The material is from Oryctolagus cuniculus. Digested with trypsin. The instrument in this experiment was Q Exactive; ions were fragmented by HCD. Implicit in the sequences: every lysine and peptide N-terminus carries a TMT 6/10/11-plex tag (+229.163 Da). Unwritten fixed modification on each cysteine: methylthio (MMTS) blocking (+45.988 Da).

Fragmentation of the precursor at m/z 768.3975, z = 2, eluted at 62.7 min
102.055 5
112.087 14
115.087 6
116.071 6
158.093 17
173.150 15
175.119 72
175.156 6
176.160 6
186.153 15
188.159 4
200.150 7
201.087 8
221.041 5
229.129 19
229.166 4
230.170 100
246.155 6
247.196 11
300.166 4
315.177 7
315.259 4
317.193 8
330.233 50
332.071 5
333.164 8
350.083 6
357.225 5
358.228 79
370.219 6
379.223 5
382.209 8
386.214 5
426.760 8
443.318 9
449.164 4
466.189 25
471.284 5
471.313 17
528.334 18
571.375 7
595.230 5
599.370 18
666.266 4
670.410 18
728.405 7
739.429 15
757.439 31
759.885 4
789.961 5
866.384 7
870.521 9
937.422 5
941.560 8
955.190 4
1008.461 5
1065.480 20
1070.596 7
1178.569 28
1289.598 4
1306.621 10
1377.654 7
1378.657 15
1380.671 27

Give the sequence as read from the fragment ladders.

Taking the precursor at m/z 768.3975 with its charge of 2+, we get a neutral mass of 1534.780 Da.

Reading from the C-terminal end, the y series starts at water plus a proton (19.018):
y1 175.119: +156.101 = R
y2 246.155: +71.036 = A
y3 317.193: +71.038 = A
y4 466.189: +148.996 = C(+45.99)
y5 595.230: +129.041 = E
y6 666.266: +71.036 = A
y8 866.384: +200.118 = a gap that could be L/I + S, or T + V
y9 937.422: +71.038 = A
y10 1008.461: +71.039 = A
y11 1065.480: +57.019 = G
y12 1178.569: +113.089 = L/I
What remains between the final y ion and the whole peptide (MH+)? 357.22 = Q with the terminal +229.16

Start at 1.007 (a proton) and follow the b series from the N-terminus:
b1 358.228: +357.221 = Q with the terminal +229.16
b2 471.313: +113.085 = L/I
b3 528.334: +57.021 = G
b4 599.370: +71.036 = A
b5 670.410: +71.040 = A
b6 757.439: +87.029 = S
b7 870.521: +113.082 = L/I
b8 941.560: +71.039 = A
b9 1070.596: +129.036 = E

The matching sequence is QLGAASIAECAAR, which has a calculated mass of 1534.780 Da. Caveat: nothing in these steps tells L from I.

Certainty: near certain
Peak annotations: immonium E = 102.055; immonium R-NH3 = 112.087; y1-NH3 = 158.093; y1 = 175.119; int(AE) = 201.087; int(CA) = 221.041; y2-NH3 = 229.129; intact tag = 230.170; y2 = 246.155; y3-NH3 = 300.166; y3 = 317.193; a1 = 330.233; int(AEC-H2O) = 332.071; int(AEC) = 350.083; b1 = 358.228; a2 = 443.318; y4-NH3 = 449.164; y4 = 466.189; b2 = 471.313; b3 = 528.334; a4 = 571.375; y5 = 595.230; b4 = 599.370; y6 = 666.266; b5 = 670.410; b6-H2O = 739.429; b6 = 757.439; parent-NH3++ = 759.885; y8 = 866.384; b7 = 870.521; y9 = 937.422; b8 = 941.560; y10 = 1008.461; y11 = 1065.480; b9 = 1070.596; y12 = 1178.569